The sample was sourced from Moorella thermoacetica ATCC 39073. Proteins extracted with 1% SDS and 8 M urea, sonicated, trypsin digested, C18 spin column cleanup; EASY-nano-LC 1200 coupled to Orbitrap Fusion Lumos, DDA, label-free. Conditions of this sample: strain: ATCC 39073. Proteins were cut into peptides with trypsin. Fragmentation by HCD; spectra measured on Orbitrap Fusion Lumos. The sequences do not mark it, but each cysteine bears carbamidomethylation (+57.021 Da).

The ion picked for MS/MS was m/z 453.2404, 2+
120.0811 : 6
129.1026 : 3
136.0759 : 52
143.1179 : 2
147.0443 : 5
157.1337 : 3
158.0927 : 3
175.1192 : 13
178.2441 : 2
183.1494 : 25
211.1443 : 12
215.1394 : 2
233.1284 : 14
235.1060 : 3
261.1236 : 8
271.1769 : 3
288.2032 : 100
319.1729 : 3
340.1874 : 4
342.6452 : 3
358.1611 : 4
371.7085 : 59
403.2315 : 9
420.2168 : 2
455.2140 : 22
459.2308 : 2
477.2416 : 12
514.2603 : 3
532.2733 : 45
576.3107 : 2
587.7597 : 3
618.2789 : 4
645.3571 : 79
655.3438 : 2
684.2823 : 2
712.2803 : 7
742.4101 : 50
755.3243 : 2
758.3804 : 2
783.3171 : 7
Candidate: YPLEDIR
ID confidence: 0.99
Other possibilities: none found
Mods: none
Molecular formula: C41H64N10O13
Theoretical neutral mass: 904.4654 Da
Backbone bonds with an ion: 6 of 6
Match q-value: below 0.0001
Residues whose order the peaks leave open: none
Peak assignments:
288.20  y2
645.36  y5
371.71  y6^2
136.08  Imm-Y
742.41  y6
532.27  y4
183.15  int PL-CO
455.21  int PLED
233.13  a2
175.12  y1
211.14  int PL
403.23  y3
261.12  b2
340.19  int PLE
358.16  int LED
618.28  b5
514.26  y4-H2O
158.09  y1-NH3
271.18  y2-NH3